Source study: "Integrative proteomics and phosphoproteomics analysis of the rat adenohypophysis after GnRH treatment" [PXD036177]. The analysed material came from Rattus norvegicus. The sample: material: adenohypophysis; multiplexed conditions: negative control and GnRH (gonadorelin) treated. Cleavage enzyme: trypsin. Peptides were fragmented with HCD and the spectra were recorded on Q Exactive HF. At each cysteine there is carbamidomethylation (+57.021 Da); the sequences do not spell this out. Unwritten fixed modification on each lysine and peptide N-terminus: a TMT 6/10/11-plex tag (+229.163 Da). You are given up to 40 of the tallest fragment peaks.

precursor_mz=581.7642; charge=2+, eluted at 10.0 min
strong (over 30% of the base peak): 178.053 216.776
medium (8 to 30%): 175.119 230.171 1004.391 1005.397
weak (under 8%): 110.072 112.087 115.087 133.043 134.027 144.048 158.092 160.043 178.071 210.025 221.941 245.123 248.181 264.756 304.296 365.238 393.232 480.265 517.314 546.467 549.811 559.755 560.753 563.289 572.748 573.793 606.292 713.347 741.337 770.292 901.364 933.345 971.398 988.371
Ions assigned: immonium R-NH3 (112.087), immonium C(cam) (133.043), y1-NH3 (158.092), y1 (175.119), cleaved tag (230.171), y2-NH3 (245.123), a1 (365.238), b1 (393.232), b2 (480.265), parent-H2O²⁺ (572.748), a4 (713.347), b4 (741.337), y6 (770.292), b5 (901.364)
Best hit: YSTCCSR
How sure: high
Calculated monoisotopic mass: 1161.5110 Da
Error: +2.5 ppm
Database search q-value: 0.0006
Taxon: Rattus norvegicus
Order not fixed by the main ion series: T3-C4